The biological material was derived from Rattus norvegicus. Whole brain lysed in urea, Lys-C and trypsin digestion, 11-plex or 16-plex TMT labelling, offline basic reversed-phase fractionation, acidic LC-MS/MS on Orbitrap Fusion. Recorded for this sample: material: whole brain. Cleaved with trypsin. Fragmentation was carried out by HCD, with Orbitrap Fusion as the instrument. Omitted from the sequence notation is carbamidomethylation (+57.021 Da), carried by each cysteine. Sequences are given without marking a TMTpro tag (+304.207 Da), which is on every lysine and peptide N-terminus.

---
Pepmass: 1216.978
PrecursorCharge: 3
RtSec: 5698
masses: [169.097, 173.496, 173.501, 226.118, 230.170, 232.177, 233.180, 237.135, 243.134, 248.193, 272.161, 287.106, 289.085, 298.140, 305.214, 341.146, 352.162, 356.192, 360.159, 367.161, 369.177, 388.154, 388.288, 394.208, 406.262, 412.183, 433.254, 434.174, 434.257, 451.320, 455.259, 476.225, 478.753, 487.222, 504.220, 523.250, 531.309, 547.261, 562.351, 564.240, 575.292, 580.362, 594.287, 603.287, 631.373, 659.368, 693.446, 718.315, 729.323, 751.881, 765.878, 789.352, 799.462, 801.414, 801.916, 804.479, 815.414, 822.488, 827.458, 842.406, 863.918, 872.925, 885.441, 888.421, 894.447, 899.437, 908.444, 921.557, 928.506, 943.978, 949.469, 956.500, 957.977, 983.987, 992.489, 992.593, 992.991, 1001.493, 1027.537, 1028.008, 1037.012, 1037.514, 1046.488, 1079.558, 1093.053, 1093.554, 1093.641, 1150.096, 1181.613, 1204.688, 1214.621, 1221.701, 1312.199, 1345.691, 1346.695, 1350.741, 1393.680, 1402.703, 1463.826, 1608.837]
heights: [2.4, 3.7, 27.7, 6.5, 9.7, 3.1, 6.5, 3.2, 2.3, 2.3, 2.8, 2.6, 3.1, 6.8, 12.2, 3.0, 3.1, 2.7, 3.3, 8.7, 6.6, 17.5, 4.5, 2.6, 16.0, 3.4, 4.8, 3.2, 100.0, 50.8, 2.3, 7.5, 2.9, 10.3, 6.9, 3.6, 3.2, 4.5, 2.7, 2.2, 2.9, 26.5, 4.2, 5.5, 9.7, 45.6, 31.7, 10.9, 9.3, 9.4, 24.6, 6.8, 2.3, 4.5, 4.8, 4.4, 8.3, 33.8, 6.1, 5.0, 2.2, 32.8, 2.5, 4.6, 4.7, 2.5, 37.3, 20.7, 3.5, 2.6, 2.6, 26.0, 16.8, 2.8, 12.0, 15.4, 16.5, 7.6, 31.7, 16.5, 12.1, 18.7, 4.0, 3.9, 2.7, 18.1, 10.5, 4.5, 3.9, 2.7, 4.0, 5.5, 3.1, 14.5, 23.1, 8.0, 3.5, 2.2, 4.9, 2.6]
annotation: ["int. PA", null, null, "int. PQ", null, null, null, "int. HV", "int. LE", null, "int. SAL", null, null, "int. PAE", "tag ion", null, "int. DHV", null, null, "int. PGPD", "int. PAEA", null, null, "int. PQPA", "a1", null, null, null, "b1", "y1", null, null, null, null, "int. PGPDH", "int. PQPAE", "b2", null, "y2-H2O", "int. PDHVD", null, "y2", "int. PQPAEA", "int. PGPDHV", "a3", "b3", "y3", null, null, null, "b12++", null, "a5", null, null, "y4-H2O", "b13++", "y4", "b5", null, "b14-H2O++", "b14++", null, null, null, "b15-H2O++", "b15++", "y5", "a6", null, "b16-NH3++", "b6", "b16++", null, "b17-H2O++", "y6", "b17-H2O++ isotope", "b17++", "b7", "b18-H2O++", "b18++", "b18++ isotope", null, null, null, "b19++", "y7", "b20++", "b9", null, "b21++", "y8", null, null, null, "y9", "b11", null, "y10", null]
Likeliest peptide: EPQPAEAPGPDHVDAVSALLEQTAVELEK (confidence 0.99)
PTMs: only the fixed ones
Chemical formula: C148[13C]14H260N36[15N]4O54
Calculated mass: 3647.9180 Da
Cleavages seen: 25 of 28
Protein: WW and C2 domain containing 1 (Wwc1, A0ABK0L144)
Protein's organism: Rattus norvegicus
Neutral mass: 3647.912 Da
Order not fixed by the main ion series: P4-A5, P8-G9, P10-D11